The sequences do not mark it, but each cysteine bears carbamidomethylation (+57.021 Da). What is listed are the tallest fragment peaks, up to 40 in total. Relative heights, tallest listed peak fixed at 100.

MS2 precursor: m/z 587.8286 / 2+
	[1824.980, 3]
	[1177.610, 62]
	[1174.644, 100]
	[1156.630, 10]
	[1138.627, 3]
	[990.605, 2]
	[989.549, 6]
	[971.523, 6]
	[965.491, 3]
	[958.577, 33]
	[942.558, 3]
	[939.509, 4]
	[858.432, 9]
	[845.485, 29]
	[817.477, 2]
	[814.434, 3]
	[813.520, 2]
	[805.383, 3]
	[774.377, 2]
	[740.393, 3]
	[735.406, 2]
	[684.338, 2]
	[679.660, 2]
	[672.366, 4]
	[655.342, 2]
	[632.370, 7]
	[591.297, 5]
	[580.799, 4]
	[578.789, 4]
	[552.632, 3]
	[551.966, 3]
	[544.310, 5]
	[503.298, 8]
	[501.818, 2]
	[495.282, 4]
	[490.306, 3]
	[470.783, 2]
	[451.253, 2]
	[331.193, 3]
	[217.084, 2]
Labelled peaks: 217.084: b2; 503.298: y4; 544.310: y8 2+; 655.342: b5-NH3; 672.366: b5; 845.485: y6; 858.432: b6; 958.577: y7; 971.523: b7; 1174.644: prec
Rank 1: SELK(+86.04)QWLGK (0.50)

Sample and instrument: Sampled organism(s): Mus musculus. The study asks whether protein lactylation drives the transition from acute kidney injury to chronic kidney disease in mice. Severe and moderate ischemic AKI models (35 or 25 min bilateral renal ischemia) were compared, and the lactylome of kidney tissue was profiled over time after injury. Recorded for this sample: material: kidney. The sample was digested using trypsin. Spectrometer: timsTOF Pro. Where isotope peaks gave a fragment's charge, it was converted to its singly charged m/z.